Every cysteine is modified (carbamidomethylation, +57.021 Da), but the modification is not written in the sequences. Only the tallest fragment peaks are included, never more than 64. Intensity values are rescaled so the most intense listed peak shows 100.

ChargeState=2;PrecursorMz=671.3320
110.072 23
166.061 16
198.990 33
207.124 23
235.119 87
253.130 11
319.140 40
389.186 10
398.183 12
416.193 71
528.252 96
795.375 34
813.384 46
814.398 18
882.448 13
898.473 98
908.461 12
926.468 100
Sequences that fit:
#1 RQQDPSTLPHY	fairly high
Theoretical neutral mass: 1340.6473 Da | Mass error: +1.6 ppm | Explained intensity: 86% | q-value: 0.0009 | Precursor neutral mass: 1340.649 Da | Stretches of unproven order: R1-D4, P5-T7, H10-Y11
What each peak is:
110.072 23 [imm H]
166.061 16 [?]
198.990 33 [?]
207.124 23 [internal-PH-28]
235.119 87 [internal-PH]
253.130 11 [?]
319.140 40 [y(2)]
389.186 10 [?]
398.183 12 [y(3)-18]
416.193 71 [y(3)]
528.252 96 [b(4)]
795.375 34 [b(7)-18]
813.384 46 [b(7)]
814.398 18 [?]
882.448 13 [?]
898.473 98 [a(8)]
908.461 12 [b(8)-18]
926.468 100 [b(8)]

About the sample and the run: The sample originates from Rattus norvegicus. Conditions of this sample: method: nanoLC-MS/MS, data-dependent acquisition, label-free. Proteins were cut into peptides with trypsin.